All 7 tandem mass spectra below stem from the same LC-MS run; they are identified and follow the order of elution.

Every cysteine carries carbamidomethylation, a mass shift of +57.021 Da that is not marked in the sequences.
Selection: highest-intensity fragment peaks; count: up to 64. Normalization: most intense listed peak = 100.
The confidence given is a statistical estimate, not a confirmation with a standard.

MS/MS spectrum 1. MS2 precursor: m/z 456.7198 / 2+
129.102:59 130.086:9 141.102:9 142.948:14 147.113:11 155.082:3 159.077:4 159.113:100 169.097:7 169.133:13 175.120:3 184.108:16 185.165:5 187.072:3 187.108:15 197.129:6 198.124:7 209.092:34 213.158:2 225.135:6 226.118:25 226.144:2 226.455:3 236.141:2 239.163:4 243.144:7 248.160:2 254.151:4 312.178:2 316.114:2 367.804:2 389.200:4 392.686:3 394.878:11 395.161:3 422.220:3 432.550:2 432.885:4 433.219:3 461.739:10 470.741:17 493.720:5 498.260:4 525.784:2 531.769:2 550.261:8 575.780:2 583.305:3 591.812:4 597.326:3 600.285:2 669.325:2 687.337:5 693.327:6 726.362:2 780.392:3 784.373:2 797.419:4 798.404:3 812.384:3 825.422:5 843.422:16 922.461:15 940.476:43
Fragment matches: 175.120 y1, 312.178 y2, 498.260 y3, 597.326 y4, 726.362 y5, 187.072 b2, 316.114 b3, 159.077 a2
Peptide call: DAEVWHR
ID confidence: 90%

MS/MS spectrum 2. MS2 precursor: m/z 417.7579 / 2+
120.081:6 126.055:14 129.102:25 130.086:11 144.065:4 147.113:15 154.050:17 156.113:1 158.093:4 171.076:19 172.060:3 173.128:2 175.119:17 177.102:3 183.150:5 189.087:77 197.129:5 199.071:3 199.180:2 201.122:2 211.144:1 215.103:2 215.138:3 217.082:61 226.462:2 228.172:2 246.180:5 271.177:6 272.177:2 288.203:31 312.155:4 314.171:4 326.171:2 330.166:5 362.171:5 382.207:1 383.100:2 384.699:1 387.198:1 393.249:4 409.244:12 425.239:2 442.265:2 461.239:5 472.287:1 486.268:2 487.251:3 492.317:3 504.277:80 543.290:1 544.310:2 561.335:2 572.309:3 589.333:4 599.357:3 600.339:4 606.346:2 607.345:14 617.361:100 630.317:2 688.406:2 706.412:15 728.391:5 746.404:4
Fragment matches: 147.113 y1, 246.180 y2, 393.249 y3, 492.317 y4, 607.345 y5, 706.412 y6, 228.172 b2, 442.265 b4, 589.333 b5, 688.406 b6, 129.102 y1-H2O, 130.086 y1-NH3, 211.144 b2-NH3, 326.171 b3-NH3, 425.239 b4-NH3, 572.309 b5-NH3, 561.335 a5, 409.244 precursor-NH3++, 120.081 immonium F
Peptide call: KVDVFVK
ID confidence: 99%

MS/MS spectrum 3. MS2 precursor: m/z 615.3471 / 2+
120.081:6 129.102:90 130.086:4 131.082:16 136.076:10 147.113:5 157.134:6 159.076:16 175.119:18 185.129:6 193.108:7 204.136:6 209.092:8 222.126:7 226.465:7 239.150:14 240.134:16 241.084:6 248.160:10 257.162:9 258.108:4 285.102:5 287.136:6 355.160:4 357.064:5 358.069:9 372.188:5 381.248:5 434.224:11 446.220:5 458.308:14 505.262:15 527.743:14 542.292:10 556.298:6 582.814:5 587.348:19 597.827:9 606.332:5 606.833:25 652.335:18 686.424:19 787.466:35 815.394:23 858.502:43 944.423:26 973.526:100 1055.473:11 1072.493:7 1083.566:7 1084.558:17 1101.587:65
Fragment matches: 175.119 y1, 458.308 y4, 587.348 y5, 686.424 y6, 787.466 y7, 858.502 y8, 973.526 y9, 1101.587 y10, 257.162 b2, 372.188 b3, 1083.566 y10-H2O, 1084.558 y10-NH3, 542.292 y10-H2O++, 239.150 b2-H2O, 240.134 b2-NH3, 355.160 b3-NH3, 606.332 precursor-H2O++, 606.833 precursor-NH3++, 157.134 int AI-CO, 185.129 int AI
Peptide call: KQDATVEVAIR
ID confidence: 99%
Probably mixed in: SAQEYFAGETK [z=2] - 147.113 y1, 159.076 b2, 248.160 y2, 287.136 b3, 434.224 y4, 505.262 y5, 815.394 y7, 1072.493 y9

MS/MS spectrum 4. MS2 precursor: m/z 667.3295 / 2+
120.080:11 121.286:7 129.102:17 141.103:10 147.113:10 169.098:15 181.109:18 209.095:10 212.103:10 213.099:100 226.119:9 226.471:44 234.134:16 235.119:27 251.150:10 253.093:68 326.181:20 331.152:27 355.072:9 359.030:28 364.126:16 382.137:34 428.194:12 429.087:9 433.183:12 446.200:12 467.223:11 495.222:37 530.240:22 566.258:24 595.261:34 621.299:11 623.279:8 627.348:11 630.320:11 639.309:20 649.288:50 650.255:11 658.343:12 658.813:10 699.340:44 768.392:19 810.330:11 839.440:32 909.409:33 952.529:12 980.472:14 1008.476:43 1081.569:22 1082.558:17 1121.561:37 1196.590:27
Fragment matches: 213.099 y2, 326.181 y3, 839.440 y9, 952.529 y10, 1081.569 y11, 1196.590 y12, 253.093 b2, 382.137 b3, 495.222 b4, 566.258 b5, 623.279 b6, 909.409 b9, 1008.476 b10, 1121.561 b11, 364.126 b3-H2O, 446.200 b9-H2O++, 621.299 b12-NH3++, 467.223 a4, 658.813 precursor-NH3++, 251.150 int LH
Peptide call: HDELAGGTQVLHG
ID confidence: 99%

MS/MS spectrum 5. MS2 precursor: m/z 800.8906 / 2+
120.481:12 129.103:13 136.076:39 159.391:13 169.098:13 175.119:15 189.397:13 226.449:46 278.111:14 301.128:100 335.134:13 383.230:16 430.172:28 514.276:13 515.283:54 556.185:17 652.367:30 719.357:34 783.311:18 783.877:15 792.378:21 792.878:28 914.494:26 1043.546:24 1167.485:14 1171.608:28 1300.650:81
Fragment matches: 175.119 y1, 1043.546 y10, 1171.608 y11, 1300.650 y12, 719.357 y13++, 301.128 b2, 430.172 b3, 792.378 precursor-NH3++, 136.076 immonium Y, 792.878 precursor-NH3++ iso1
Peptide call: YHEQEANIIAEAGR
ID confidence: 90%

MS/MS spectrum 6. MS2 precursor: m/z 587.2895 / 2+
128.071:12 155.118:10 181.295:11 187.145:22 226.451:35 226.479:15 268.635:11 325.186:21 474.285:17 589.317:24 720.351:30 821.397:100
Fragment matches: 474.285 y3, 589.317 y4, 720.351 y5, 821.397 y6
Peptide call: (pyro)-QAAVTMDWLR
ID confidence: 90%

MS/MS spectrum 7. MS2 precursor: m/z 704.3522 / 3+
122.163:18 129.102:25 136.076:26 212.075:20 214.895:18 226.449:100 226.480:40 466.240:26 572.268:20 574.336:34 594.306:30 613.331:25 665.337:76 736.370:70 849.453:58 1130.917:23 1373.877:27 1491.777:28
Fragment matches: 466.240 y3, 594.306 y4, 665.337 y5, 736.370 y6, 849.453 y7, 572.268 b6, 136.076 immonium Y
Peptide call: ASDNAIVEDFTVLAAQYQR
ID confidence: 90%

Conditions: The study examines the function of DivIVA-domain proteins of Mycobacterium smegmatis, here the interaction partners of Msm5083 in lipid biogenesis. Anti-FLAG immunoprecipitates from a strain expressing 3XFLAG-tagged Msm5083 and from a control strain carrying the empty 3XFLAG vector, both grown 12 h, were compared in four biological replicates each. The sample: organism: Mycobacterium smegmatis; material: cell lysate immunoprecipitate; treatment: anti-FLAG pull-down; time: 12 h growth. Digestion enzyme: trypsin. Mass spectrometer orbitrap, fragmentation HCD.